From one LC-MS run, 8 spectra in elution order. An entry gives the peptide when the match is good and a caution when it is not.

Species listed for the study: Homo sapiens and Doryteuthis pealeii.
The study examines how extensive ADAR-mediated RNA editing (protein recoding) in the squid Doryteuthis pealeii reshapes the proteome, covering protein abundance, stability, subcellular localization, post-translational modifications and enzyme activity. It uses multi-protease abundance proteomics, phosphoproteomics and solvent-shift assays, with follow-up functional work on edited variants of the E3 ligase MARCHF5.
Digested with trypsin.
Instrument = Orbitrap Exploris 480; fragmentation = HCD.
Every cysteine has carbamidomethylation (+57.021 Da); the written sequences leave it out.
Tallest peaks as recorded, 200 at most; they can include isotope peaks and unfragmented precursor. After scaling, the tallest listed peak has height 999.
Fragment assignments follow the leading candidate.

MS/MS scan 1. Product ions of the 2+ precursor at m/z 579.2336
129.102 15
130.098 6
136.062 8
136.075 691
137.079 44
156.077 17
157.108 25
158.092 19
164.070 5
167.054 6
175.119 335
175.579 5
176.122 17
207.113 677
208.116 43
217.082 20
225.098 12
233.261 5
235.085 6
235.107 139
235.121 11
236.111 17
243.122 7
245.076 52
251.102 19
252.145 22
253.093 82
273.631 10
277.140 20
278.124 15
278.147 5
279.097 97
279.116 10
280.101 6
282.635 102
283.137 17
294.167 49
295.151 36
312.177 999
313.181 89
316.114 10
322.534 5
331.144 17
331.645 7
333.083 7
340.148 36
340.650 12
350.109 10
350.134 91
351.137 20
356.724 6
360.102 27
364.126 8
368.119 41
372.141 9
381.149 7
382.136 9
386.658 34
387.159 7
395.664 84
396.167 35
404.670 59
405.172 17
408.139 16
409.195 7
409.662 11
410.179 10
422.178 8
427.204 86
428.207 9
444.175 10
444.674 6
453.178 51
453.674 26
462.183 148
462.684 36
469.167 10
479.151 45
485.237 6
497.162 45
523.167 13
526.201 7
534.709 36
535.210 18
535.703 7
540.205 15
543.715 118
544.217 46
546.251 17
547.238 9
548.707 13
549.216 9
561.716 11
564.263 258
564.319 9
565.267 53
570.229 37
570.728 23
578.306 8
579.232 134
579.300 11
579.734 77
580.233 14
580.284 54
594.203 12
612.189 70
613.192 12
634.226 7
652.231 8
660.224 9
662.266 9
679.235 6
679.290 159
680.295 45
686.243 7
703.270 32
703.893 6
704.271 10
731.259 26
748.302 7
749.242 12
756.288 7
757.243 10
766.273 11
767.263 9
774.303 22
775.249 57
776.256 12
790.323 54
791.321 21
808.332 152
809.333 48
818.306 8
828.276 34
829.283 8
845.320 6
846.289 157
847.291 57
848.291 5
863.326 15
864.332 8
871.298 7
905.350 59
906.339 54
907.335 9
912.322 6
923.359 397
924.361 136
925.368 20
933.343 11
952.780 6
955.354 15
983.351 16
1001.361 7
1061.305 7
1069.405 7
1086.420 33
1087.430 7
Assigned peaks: none
Best candidate: none found

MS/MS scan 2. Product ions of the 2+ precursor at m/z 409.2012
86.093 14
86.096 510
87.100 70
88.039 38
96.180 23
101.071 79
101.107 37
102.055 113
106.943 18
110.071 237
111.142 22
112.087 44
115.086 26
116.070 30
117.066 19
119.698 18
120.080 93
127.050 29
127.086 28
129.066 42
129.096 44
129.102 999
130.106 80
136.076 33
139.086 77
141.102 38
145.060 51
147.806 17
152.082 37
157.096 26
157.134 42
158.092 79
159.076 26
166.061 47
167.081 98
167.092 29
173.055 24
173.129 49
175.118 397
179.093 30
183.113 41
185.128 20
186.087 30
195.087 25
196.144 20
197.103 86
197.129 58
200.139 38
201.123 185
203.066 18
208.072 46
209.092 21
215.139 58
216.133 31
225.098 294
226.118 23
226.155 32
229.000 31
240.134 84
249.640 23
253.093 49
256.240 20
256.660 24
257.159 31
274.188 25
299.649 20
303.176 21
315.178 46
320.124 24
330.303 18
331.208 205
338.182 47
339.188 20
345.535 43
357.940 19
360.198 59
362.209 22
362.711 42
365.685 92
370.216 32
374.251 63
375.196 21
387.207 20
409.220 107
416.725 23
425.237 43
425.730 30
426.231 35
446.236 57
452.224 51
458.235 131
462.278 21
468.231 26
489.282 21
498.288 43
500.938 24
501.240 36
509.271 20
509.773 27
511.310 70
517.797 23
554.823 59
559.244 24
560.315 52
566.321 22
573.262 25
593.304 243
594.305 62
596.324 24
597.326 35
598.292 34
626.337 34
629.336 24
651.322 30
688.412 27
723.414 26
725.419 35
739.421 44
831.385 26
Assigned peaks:
88.039	imm. D
110.071	imm. H
112.087	imm. R-17
120.080	imm. F
158.092	y1-17
175.118	y1
197.103	a2
225.098	b2
257.159	y2-17
274.188	y2
320.124	FDG internal
331.208	y3
365.685	y6^2
446.236	y4
593.304	y5
594.305	y5 iso1
Best candidate: SHFDGVR
Estimated confidence: fairly confident
Mass error: -0.0 ppm; Share of listed intensity explained: 27%; Cleavages seen: 6 of 6; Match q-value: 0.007

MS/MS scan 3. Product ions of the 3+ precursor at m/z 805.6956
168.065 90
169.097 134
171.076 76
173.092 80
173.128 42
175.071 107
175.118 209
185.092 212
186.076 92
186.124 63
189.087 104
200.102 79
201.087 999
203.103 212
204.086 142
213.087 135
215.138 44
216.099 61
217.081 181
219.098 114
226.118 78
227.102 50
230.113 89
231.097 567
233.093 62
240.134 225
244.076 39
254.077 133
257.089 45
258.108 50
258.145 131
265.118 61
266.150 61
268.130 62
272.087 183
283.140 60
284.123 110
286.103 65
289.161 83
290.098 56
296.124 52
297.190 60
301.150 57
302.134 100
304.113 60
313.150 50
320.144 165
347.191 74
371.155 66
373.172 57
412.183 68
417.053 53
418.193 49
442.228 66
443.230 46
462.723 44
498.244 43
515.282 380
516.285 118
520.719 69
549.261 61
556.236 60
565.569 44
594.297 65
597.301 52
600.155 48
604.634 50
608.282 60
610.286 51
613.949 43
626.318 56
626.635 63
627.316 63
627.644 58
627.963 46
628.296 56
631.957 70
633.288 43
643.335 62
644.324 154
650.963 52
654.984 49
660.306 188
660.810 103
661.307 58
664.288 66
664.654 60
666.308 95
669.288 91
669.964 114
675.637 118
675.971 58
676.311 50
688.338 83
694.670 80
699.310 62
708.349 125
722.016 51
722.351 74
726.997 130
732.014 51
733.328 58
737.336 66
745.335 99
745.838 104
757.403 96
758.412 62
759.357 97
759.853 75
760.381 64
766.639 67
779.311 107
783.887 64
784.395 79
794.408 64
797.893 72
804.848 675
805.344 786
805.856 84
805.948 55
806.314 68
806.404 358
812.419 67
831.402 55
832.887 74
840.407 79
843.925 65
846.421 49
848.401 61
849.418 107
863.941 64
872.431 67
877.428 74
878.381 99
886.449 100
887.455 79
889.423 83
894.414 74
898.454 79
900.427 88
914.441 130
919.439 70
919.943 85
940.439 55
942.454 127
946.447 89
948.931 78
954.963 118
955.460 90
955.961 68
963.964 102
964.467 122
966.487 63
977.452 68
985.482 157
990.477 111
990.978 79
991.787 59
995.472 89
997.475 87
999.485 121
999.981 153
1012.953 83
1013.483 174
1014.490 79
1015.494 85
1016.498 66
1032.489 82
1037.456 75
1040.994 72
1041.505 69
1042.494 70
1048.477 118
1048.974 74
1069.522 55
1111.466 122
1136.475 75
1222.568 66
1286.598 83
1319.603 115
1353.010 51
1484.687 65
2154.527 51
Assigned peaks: none
Best candidate: not identified

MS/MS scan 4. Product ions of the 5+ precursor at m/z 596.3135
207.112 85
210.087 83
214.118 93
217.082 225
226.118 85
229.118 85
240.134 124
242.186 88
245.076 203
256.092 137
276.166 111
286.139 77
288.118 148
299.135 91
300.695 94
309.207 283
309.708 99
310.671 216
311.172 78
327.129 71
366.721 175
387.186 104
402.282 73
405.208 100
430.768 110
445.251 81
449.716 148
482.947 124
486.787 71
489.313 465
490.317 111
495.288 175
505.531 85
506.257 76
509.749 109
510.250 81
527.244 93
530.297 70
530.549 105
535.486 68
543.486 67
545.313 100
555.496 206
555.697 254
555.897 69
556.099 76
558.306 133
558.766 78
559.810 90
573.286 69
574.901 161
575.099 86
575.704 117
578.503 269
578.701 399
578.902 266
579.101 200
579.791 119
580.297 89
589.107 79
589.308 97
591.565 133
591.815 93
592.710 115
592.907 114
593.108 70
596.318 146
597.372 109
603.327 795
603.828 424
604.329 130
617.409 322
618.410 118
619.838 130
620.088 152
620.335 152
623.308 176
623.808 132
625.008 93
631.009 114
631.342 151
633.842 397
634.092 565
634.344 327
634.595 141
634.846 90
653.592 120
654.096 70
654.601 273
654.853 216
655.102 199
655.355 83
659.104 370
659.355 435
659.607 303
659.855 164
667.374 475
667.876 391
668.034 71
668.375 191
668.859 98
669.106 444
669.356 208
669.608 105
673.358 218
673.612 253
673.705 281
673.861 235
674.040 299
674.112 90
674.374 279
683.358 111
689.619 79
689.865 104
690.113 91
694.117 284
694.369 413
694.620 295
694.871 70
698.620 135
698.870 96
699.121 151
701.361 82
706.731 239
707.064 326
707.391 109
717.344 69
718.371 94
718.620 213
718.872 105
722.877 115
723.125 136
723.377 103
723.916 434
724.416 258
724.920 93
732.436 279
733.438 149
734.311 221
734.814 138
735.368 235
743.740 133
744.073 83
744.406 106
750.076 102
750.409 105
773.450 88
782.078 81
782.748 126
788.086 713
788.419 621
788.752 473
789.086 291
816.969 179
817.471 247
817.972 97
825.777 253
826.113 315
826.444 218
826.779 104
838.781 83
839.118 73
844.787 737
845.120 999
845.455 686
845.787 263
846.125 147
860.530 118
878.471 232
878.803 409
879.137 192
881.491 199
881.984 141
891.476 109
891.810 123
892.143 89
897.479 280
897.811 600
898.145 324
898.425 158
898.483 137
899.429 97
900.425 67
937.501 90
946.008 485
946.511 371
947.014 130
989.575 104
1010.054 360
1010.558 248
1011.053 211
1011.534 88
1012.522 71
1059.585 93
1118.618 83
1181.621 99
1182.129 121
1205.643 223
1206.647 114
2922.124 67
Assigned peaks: none
Best candidate: unidentified

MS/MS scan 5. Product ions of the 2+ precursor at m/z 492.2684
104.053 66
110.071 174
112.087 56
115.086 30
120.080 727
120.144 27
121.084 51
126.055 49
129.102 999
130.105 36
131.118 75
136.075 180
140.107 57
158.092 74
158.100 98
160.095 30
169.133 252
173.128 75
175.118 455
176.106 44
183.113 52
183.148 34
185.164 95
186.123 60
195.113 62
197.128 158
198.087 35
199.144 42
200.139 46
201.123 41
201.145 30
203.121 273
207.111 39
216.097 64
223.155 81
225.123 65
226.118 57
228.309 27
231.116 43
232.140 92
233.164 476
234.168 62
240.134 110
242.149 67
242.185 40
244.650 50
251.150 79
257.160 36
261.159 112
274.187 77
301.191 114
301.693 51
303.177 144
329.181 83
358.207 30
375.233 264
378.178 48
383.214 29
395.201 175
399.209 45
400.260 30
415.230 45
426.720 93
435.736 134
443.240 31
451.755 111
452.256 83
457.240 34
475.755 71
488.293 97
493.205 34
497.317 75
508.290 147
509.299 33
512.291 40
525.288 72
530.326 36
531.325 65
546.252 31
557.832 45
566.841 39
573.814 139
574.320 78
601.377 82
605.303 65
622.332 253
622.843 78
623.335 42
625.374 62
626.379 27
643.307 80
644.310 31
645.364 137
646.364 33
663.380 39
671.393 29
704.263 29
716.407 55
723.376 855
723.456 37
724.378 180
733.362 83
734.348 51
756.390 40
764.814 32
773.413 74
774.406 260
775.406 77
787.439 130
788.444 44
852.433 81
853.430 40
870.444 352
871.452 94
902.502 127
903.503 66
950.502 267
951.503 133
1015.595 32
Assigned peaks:
112.087	imm. R-17
120.080	imm. F
121.084	imm. F iso1
136.075	imm. Y
158.092	y1-17
175.118	y1
232.140	y2
233.164	a2
234.168	a2 iso1
261.159	b2
329.181	TNL internal
378.178	y3-17
395.201	y3
426.720	y7-18^2
508.290	y4
605.303	y5-17
622.332	y5
623.335	y5 iso1
723.376	y6
724.378	y6 iso1
852.433	y7-18
853.430	y7-18 iso1
870.444	y7
871.452	y7 iso1
Best candidate: IFTNLYGR
Estimated confidence: confident
Mass error: -1.4 ppm; Share of listed intensity explained: 38%; Cleavages seen: 7 of 7; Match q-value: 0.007

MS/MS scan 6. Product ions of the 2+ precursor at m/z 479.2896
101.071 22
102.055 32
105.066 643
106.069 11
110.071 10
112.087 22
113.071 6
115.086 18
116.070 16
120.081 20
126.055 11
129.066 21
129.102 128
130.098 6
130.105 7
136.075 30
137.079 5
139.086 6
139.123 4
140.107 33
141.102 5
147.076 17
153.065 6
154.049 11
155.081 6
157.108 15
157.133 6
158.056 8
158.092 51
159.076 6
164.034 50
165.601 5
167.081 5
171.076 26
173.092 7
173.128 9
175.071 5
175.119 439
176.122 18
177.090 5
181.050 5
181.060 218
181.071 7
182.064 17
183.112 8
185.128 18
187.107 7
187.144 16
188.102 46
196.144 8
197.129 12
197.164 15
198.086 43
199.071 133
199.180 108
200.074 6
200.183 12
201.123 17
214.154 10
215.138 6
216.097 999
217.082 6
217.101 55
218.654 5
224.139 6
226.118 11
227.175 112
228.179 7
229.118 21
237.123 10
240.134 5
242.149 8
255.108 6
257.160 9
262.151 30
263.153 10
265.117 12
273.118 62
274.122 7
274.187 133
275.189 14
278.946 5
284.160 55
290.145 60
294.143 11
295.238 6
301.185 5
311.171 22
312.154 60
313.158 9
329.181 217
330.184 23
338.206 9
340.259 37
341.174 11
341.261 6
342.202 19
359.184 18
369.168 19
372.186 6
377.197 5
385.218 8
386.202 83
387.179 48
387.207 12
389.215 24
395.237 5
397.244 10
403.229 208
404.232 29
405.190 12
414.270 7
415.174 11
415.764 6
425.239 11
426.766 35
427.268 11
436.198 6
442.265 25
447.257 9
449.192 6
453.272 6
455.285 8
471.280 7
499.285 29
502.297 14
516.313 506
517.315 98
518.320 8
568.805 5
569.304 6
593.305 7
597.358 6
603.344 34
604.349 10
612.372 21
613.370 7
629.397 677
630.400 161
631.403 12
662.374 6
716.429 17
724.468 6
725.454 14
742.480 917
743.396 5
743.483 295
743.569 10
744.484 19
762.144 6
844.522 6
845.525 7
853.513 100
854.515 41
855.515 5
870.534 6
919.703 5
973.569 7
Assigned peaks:
101.071	imm. Q
112.087	imm. R-17
157.108	y1-18
158.092	y1-17
175.119	y1
176.122	y1 iso1
188.102	a2
198.086	b2-18
199.071	b2-17
199.180	LL-28 internal
200.074	b2-17 iso1
200.183	LL-28 internal iso1
201.123	LD-28 internal
214.154	QL-28 internal
216.097	b2
217.101	b2 iso1
227.175	LL internal
228.179	LL internal iso1
229.118	LD internal
242.149	QL internal
273.118	y2-17
274.122	y2-17 iso1
290.145	y2
301.185	a3
311.171	b3-18
312.154	b3-17
313.158	b3-17 iso1
329.181	b3
330.184	b3 iso1
340.259	LLI internal
341.261	LLI internal iso1
342.202	ILD internal
385.218	y3-18
386.202	y3-17
387.207	y3-17 iso1
403.229	y3
404.232	y3 iso1
414.270	a4
425.239	b4-17
426.766	y7-18^2
427.268	y7-18^2 iso1
442.265	b4
455.285	LILD internal
499.285	y4-17
516.313	y4
517.315	y4 iso1
518.320	y4 iso2
612.372	y5-17
613.370	y5-17 iso1
629.397	y5
630.400	y5 iso1
631.403	y5 iso2
724.468	y6-18
725.454	y6-17
742.480	y6
743.483	y6 iso1
744.484	y6 iso2
853.513	y7-17
854.515	y7-17 iso1
855.515	y7-17 iso2
870.534	y7
Best candidate: SQLLILDR
Estimated confidence: fairly confident
Mass error: -0.9 ppm; Share of listed intensity explained: 73%; Cleavages seen: 7 of 7; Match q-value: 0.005

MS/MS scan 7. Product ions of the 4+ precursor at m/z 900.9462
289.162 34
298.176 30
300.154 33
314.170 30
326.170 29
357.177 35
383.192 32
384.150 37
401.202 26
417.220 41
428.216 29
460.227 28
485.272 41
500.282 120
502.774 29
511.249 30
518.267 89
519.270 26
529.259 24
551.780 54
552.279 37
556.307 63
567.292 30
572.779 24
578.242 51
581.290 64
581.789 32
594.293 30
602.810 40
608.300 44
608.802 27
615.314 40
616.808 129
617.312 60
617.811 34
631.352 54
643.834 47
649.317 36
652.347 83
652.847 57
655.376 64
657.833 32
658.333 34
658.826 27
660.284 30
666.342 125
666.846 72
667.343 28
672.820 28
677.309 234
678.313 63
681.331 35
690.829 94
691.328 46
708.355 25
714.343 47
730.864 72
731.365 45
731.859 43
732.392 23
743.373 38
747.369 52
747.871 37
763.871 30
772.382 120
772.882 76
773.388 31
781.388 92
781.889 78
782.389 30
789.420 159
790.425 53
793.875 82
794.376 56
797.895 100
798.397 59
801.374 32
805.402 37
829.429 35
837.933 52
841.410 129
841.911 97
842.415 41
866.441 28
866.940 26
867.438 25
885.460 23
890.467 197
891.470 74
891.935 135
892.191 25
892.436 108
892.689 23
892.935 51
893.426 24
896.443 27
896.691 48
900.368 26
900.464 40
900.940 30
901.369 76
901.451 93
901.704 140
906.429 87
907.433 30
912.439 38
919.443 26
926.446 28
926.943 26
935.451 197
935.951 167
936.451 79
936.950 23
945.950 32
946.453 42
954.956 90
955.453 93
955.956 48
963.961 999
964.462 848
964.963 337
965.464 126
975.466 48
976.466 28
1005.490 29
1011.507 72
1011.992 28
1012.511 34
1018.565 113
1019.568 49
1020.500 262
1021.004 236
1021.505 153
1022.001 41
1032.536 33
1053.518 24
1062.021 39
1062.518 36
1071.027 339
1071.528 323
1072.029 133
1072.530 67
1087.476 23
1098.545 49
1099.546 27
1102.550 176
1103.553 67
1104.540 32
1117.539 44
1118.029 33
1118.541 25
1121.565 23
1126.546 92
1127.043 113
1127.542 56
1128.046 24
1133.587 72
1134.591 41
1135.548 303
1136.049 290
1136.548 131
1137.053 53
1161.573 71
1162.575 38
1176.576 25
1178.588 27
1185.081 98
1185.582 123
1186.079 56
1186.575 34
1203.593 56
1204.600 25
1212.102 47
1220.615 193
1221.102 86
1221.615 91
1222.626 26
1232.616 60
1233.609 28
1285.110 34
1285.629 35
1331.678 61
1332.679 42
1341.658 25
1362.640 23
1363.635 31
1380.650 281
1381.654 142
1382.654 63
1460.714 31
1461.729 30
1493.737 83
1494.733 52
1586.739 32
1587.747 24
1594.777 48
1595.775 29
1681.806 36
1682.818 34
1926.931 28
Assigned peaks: none
Best candidate: no confident match

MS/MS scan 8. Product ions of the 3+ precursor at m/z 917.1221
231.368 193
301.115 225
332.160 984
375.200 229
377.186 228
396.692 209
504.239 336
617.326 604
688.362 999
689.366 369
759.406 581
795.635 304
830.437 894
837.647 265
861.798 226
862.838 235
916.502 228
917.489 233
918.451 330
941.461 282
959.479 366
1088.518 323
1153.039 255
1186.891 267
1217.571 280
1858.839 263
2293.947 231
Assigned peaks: none
Best candidate: not identified